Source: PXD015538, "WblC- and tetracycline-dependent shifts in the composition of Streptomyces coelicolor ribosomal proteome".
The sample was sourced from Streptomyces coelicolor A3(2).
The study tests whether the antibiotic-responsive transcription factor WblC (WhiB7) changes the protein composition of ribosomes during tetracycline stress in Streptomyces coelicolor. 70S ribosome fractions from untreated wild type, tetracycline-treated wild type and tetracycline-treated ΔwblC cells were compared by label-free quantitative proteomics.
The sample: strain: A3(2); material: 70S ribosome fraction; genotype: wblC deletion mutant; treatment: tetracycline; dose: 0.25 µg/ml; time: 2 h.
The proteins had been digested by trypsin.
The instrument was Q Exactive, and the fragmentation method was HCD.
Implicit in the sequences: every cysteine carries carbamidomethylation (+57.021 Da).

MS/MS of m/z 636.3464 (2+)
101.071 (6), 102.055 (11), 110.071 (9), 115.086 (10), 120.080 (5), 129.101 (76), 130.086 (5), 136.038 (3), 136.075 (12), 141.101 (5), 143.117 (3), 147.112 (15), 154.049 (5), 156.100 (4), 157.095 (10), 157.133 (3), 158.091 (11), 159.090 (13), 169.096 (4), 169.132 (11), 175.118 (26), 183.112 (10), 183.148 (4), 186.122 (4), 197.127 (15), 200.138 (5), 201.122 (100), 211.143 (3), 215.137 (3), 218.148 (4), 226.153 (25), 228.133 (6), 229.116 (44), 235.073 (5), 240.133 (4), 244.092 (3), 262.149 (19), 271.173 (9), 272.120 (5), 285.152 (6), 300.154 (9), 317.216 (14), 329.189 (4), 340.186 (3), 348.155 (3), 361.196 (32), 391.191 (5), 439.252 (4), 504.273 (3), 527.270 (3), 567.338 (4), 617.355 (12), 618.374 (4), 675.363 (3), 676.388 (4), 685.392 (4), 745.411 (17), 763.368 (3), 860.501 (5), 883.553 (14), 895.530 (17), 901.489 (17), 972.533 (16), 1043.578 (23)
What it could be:
  VEAAGVQIIESR: very strong, 99%
Theoretical neutral mass: 1270.6881 Da | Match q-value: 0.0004 | Precursor neutral mass: 1270.678 Da | Residues the ladder does not order: V1-E2, A4-V6
Assigned peaks:
* 175.118 = y1+
* 262.149 = y2+
* 391.191 = y3+
* 504.273 = y4+
* 617.355 = y5+
* 745.411 = y6+
* 972.533 = y9+
* 1043.578 = y10+
* 229.116 = b2+
* 300.154 = b3+
* 158.091 = y1-NH3+
* 201.122 = a2+
* 228.133 = int. AGV
* 272.120 = int. EAA
* 285.152 = int. GVQ
* 101.071 = Q immonium
* 102.055 = E immonium